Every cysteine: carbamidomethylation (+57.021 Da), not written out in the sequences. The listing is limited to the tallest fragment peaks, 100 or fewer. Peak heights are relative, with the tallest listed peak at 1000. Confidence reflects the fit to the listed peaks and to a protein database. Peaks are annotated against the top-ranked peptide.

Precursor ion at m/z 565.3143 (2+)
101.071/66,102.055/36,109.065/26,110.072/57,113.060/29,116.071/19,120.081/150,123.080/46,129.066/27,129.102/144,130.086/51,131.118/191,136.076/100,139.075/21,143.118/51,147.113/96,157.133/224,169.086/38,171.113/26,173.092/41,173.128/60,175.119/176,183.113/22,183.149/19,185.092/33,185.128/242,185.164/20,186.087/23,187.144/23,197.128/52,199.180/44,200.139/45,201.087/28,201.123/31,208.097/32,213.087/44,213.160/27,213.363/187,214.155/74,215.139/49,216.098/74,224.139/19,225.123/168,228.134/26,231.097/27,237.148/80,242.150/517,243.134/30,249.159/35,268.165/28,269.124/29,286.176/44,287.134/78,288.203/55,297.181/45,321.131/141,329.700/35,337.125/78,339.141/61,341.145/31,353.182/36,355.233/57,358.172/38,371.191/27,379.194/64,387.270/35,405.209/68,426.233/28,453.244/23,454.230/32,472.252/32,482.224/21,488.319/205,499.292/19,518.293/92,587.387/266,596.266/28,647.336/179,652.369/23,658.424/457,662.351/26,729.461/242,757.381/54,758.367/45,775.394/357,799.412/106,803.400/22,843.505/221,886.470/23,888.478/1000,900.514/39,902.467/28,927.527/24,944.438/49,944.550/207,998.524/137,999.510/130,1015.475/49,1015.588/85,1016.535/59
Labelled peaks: 888.478 is y7, 242.150 is b2, 775.394 is y6, 647.336 is y5, 175.119 is y1, 225.123 is b2-NH3, 998.524 is y8-H2O, 999.510 is y8-NH3, 518.293 is y4, 287.134 is y2-NH3, 214.155 is a2, 405.209 is y3, 101.071 is imm Q, 379.194 is y6-H2O^2+, 1016.535 is y8, 355.233 is b3, 757.381 is y6-H2O, 758.367 is y6-NH3, 102.055 is imm E, 353.182 is internal-IQE-H2O, 371.191 is internal-IQE, 224.139 is b2-H2O
Top hit: IQIQELTER, probability 99%
PTMs: none | Precursor mass error: +0.1 ppm | Backbone bonds with an ion: 7 of 8 | Protein: ATP-dependent DNA helicase Q1 (RECQL, P46063) | Species: Homo sapiens | Observed mass: 1128.614 Da

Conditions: In terms of species, the sample is from Homo sapiens. The sample: strain: U2OS; material: cell lysate pull-down (bound fraction); extract: nanotrap immunoprecipitation. Digestion of the proteins employed trypsin. For these measurements the instrument was Q Exactive HF. Where isotope peaks gave a fragment's charge, it was converted to its singly charged m/z.